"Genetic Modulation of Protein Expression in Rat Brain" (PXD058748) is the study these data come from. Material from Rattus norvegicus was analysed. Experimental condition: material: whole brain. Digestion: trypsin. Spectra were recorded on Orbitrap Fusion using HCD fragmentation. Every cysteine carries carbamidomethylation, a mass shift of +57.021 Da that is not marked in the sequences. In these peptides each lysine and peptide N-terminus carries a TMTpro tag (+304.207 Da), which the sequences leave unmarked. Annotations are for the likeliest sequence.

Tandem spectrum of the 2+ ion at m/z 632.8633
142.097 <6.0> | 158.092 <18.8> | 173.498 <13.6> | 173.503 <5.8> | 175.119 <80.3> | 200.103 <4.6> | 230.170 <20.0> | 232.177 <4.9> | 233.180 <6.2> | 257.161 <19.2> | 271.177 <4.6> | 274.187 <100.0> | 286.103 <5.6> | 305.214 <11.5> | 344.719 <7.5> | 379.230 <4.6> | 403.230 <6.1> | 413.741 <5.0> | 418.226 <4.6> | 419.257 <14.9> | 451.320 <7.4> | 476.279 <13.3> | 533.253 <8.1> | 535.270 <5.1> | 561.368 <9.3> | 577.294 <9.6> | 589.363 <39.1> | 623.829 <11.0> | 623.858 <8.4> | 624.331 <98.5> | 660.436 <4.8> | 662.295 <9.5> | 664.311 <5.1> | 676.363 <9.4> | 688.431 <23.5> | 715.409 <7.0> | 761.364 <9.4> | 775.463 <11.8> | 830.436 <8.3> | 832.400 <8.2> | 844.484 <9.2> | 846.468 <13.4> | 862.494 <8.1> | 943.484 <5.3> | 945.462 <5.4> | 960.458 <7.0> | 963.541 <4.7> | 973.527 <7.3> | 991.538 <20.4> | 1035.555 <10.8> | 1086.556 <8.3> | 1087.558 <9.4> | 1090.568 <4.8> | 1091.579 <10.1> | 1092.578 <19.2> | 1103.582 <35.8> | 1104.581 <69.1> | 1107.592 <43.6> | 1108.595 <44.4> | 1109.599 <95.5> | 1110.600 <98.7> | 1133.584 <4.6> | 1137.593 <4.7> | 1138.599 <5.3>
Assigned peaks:
- 175.12: y1
- 274.19: y2
- 403.23: y3
- 577.29: y5
- 676.36: y6
- 846.47: y8
- 419.26: b1
- 476.28: b2
- 589.36: b3
- 688.43: b4
- 775.46: b5
- 862.49: b6
- 991.54: b7
- 158.09: y1-NH3
- 257.16: y2-NH3
- 844.48: b6-H2O
- 973.53: b7-H2O
- 561.37: a3
- 660.44: a4
- 963.54: a7
- 623.86: p-H2O++
- 305.21: intact tag
Proposed peptide: NGLVSSEVR
Estimated confidence: 0.99
Modified residues: only the fixed ones; Formula: C47[13C]7H94N14[15N]2O18; Precursor mass error: +1.0 ppm; Explained intensity: 37%; Bonds covered: 8 of 8; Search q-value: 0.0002; From protein: Transmembrane protein 106B (Tmem106b, Q6AYA5); Protein positions: 29-37; Stretches of unproven order: none